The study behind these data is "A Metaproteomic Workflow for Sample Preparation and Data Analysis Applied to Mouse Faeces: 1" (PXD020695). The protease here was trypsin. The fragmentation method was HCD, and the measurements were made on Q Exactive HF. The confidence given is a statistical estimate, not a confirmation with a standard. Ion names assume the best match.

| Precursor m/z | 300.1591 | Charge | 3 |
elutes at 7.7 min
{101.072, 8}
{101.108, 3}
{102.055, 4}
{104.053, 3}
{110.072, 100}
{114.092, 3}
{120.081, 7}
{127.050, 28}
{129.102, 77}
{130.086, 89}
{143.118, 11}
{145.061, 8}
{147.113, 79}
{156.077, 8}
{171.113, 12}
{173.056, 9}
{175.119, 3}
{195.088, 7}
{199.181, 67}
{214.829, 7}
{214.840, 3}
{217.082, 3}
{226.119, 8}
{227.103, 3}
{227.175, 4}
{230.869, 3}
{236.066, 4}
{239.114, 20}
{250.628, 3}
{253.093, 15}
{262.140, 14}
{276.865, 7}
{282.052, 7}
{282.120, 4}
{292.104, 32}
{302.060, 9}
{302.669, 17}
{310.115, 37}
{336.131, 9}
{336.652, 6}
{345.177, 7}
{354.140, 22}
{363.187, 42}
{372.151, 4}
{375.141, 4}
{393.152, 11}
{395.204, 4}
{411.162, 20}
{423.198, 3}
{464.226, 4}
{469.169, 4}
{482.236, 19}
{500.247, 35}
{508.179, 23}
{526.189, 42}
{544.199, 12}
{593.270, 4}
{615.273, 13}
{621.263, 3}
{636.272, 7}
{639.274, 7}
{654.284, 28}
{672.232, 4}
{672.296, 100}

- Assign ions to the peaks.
  * 147.11 = y1
* 262.14 = y2
* 363.19 = y3
* 500.25 = y4
* 250.63 = y4^2+
* 615.27 = y5
* 672.30 = y6
* 336.65 = y6^2+
* 227.18 = b2
* 129.10 = y1-H2O
* 130.09 = y1-NH3
* 345.18 = y3-H2O
* 482.24 = y4-H2O
* 654.28 = y6-H2O
* 199.18 = a2
* 143.12 = int IG-CO
* 145.06 = int GD-CO
* 171.11 = int IG
* 173.06 = int GD
* 217.08 = int TD
* 239.11 = int HT
* 253.09 = int DH
* 310.12 = int GDH
* 336.13 = int DHT-H2O
* 354.14 = int DHT
* 411.16 = int GDHT
* 423.20 = int IGDH
* 469.17 = int DHTD
* 101.11 = immonium K
* 110.07 = immonium H

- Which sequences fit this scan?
  IIGDHTDK
Confidence: very high, 99%

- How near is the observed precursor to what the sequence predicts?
  Since the calculated m/z is 300.1591, the error works out to -0.1 ppm.

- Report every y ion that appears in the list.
  y1, y2, y3, y4, y5 and y6.